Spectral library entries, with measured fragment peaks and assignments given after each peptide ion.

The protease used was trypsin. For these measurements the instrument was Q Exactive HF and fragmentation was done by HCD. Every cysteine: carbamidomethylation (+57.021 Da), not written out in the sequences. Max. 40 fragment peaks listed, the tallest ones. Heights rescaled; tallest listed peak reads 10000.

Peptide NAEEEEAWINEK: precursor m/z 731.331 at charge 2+
102.056	5283 E immonium,
110.072	1870,
113.072	1855,
120.081	3899,
129.103	3130 y(1)-H2O,
130.087	1941 y(1)-NH3,
136.076	2739,
141.066	4009,
147.113	2942 y(1),
158.093	10000 a(2),
159.092	4668 W immonium,
169.061	2605 b(2)-NH3,
175.120	1487,
186.088	7129 b(2),
199.181	3027,
201.087	1936 AE internal,
220.205	4150,
227.176	1836,
228.135	1373 IN internal,
232.141	2832,
241.082	4170 EE-H2O internal,
244.093	1525 NE internal,
256.093	2146,
258.118	1510,
258.151	1818,
259.093	3176 EE internal,
276.157	1567 y(2),
298.105	1731 b(3)-NH3,
315.130	3367 b(3),
330.130	2257 AEE internal,
370.124	1912,
373.173	2917 y(3)-NH3,
390.199	7173 y(3),
503.284	4485 y(4),
628.310	1442,
640.310	1837,
658.318	4280,
688.329	2659,
689.364	2291 y(5),
760.401	2091 y(6)
Conf.: 0.99